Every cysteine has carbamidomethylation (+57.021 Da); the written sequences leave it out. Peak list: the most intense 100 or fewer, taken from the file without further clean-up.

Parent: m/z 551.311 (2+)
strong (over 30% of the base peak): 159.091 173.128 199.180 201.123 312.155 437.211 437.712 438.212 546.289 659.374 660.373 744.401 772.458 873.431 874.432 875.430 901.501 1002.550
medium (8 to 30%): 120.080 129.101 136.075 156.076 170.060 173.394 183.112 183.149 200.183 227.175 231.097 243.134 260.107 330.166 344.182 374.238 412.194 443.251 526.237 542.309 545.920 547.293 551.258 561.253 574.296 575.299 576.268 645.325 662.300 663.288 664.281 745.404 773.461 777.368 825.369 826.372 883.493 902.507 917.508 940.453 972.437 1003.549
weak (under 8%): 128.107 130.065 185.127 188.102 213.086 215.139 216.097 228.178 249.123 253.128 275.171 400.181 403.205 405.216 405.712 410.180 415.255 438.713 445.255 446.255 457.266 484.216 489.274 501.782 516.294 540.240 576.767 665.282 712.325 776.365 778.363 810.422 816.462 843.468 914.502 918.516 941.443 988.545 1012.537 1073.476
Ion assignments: 275.171 (y3+) | 374.238 (y4+) | 489.274 (y5+) | 546.289 (y6+) | 659.374 (y7+) | 772.458 (y8+) | 901.501 (y9+) | 1002.550 (y10+) | 501.782 (y10++) | 201.123 (b2+) | 330.166 (b3+) | 443.251 (b4+) | 129.101 (y1-H2O+) | 883.493 (y9-H2O+) | 183.112 (b2-H2O+) | 312.155 (b3-H2O+) | 173.128 (a2+) | 415.255 (a4+) | 542.309 (p-H2O++) | 344.182 (internal TEL) | 457.266 (internal TELI) | 547.293 (y6+ 13C) | 660.373 (y7+ 13C) | 773.461 (y8+ 13C) | 902.507 (y9+ 13C) | 1003.549 (y10+ 13C)
Leading candidate: VTELIGDVGAK
Match probability: 0.99
PTMs: none; Calculated mass: 1100.6077 Da; Bonds covered: 8 of 10; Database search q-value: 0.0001; Protein's organism: Ferrimicrobium acidiphilum; Residues whose order the peaks leave open: G9-K11

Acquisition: Species of origin: Ferrimicrobium acidiphilum DSM 19497. The peptides result from digestion with trypsin. The instrument was Orbitrap Fusion, and the fragmentation method was HCD.